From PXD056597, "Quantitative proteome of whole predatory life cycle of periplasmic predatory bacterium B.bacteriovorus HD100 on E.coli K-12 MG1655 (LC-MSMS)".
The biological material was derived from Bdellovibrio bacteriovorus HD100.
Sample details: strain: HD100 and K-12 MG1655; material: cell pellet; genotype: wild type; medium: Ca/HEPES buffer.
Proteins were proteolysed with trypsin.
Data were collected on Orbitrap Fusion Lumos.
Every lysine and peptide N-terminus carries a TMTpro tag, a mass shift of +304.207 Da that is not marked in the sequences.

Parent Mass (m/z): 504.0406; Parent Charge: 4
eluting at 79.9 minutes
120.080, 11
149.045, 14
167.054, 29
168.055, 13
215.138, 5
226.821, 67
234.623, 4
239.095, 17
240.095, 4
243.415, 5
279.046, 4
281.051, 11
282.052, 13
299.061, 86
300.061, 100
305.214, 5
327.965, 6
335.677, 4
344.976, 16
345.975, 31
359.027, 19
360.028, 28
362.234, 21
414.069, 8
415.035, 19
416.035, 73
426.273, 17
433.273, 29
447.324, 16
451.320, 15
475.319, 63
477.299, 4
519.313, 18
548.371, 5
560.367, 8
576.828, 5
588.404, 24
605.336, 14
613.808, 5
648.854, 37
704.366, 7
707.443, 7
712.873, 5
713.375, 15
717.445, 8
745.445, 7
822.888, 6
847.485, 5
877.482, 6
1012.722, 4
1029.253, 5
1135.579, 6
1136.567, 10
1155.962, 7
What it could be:
1) GLLESGDWFRPK - 99%
Elemental formula: C81[13C]14H147N19[15N]4O24; Mass error: -0.4 ppm; Explained intensity: 29%; Source protein: Glycosyltransferase RgtA/B/C/D-like domain-containing protein (Bd1669, Q6MMG2); Measured neutral mass: 2012.133 Da
Peak labels:
120.080, 11 imm F
149.045, 14 n/a
167.054, 29 n/a
168.055, 13 n/a
215.138, 5 n/a
226.821, 67 n/a
234.623, 4 n/a
239.095, 17 n/a
240.095, 4 n/a
243.415, 5 n/a
279.046, 4 n/a
281.051, 11 n/a
282.052, 13 n/a
299.061, 86 n/a
300.061, 100 n/a
305.214, 5 whole tag
327.965, 6 n/a
335.677, 4 n/a
344.976, 16 n/a
345.975, 31 n/a
359.027, 19 n/a
360.028, 28 n/a
362.234, 21 b1+
414.069, 8 n/a
415.035, 19 n/a
416.035, 73 n/a
426.273, 17 y4++
433.273, 29 n/a
447.324, 16 a2+
451.320, 15 y1+
475.319, 63 b2+
477.299, 4 n/a
519.313, 18 y5++
548.371, 5 y2+
560.367, 8 n/a
576.828, 5 y6++
588.404, 24 b3+
605.336, 14 y7++
613.808, 5 n/a
648.854, 37 y8++
704.366, 7 y9-H2O++
707.443, 7 n/a
712.873, 5 n/a
713.375, 15 y9++
717.445, 8 b4+
745.445, 7 n/a
822.888, 6 n/a
847.485, 5 n/a
877.482, 6 n/a
1012.722, 4 n/a
1029.253, 5 n/a
1135.579, 6 n/a
1136.567, 10 n/a
1155.962, 7 n/a